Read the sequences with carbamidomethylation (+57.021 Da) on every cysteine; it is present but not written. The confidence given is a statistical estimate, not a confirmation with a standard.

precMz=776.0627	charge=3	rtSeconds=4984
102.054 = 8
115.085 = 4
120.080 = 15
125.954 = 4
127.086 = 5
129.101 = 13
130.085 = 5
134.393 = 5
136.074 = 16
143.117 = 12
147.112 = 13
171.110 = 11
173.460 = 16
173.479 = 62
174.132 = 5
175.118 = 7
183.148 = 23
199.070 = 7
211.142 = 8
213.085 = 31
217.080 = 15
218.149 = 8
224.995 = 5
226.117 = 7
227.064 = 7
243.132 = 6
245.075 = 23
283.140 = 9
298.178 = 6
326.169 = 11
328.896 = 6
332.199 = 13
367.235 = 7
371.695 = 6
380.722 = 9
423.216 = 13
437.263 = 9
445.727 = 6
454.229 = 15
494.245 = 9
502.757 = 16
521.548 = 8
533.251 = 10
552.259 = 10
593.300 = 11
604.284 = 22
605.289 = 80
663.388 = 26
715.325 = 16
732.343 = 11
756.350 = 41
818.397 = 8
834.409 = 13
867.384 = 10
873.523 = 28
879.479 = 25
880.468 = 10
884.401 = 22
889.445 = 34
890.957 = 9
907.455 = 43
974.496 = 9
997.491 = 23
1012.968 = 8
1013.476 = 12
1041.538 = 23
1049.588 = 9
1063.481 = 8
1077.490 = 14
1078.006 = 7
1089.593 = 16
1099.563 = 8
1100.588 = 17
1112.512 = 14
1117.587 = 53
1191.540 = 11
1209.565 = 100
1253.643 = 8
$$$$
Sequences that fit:
* EDPIRPQAPLPDLQGFEFEK	0.99
Molecular formula: C106H160N26O33
Calculated monoisotopic mass: 2325.1641 Da
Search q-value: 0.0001
Protein match: Digestive cysteine ase 2-like protein (ROHU_020728, A0A498MW15)
Position in protein: 370-389
Taxon: Labeo rohita
Assignments: 102.05: a1 | 120.08: Imm-F | 129.10: y1-H2O | 130.09: y1-NH3 | 147.11: y1 | 183.15: int PI-CO | 211.14: int PI | 213.09: int DP | 217.08: a2 | 226.12: int PQ | 227.06: b2-H2O | 245.08: b2 | 326.17: int DPI | 423.22: y3 | 454.23: b8²⁺ | 494.25: b9-NH3²⁺ | 502.76: b9²⁺ | 552.26: y4 | 593.30: b5-H2O | 605.29: y10²⁺ | 663.39: int PIRPQA | 756.35: y6 | 818.40: b7-H2O | 867.38: y7-NH3 | 884.40: y7 | 889.45: b8-H2O | 907.46: b8 | 997.49: y8 | 1041.54: y18²⁺ | 1089.59: a10 | 1099.56: b10-H2O | 1112.51: y9 | 1117.59: b10 | 1191.54: y10-H2O | 1209.57: y10

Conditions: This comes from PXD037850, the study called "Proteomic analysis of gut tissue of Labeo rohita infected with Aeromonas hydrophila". Sample source (organism): Labeo rohita. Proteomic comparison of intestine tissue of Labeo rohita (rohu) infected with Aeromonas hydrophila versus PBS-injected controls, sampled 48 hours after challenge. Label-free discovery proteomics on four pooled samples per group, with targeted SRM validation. Recorded for this sample: material: intestine tissue; treatment: vehicle (PBS injection); time: 48 hours post infection. Proteolytic enzyme: trypsin. Acquired on Orbitrap Fusion with HCD.